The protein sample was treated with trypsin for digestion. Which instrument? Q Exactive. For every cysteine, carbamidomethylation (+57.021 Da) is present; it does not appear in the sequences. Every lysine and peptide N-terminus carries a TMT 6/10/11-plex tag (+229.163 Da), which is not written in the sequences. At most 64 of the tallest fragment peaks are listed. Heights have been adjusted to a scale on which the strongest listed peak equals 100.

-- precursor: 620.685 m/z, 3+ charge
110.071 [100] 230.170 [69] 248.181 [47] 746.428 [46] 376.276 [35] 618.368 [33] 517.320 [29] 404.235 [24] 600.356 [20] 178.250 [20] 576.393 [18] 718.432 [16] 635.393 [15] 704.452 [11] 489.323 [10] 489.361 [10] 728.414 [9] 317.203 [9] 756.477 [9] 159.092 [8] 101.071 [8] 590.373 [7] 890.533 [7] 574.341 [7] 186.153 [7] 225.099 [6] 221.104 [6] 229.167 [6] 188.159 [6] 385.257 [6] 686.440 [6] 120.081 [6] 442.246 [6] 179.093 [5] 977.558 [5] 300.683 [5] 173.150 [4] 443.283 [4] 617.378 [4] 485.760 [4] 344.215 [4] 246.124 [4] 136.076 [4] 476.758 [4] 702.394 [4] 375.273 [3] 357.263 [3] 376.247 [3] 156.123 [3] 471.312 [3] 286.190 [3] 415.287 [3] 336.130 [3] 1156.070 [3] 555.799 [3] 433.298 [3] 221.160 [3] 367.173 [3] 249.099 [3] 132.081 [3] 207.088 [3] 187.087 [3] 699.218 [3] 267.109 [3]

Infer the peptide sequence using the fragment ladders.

The precursor at m/z 620.685, charge 3+, has a neutral mass of 1859.033 Da.

From the C-terminus, the y series, with water plus one proton (19.018) as its origin:
y1 376.276: +357.258 = K(+229.16)
y2 489.361: +113.085 = L/I
y3 576.393: +87.032 = S
y4 704.452: +128.059 = Q
y5 890.533: +186.081 = W
y6 977.558: +87.025 = S
Gap from the last y ion to MH+: 882.48 = unidentified residues

Beginning at a proton (1.007), read the b ions from the N-terminus:
b1 317.203: +316.196 = S with the terminal +229.16
b2 404.235: +87.032 = S
b3 517.320: +113.085 = L/I
b4 618.368: +101.048 = T
b5 746.428: +128.060 = Q

Given the precursor mass, the b ion at 746.428 and the y ion at 977.558 break bonds that are 137.06 apart: H

The spectrum is assigned to SSLTQHSWQSLK, calculated mass 1859.031 Da. The masses do not tell L from I, so that choice is not read from the ladders.

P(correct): 0.99
Peak annotations: imm Q (101.071), imm H (110.071), imm W (159.092), internal-HS-18 (207.088), internal-HS (225.099), cleaved tag (230.170), b1 (317.203), y4-17^2+ (344.215), internal-TQH (367.173), y1 (376.276), b2 (404.235), b6^2+ (442.246), b7-18^2+ (476.758), b7^2+ (485.760), a3 (489.323), y2 (489.361), b3 (517.320), y3 (576.393), a4 (590.373), b4-18 (600.356), b4 (618.368), y4-18 (686.440), y4 (704.452), a5 (718.432), b5-18 (728.414), b5 (746.428), y5 (890.533), y6 (977.558)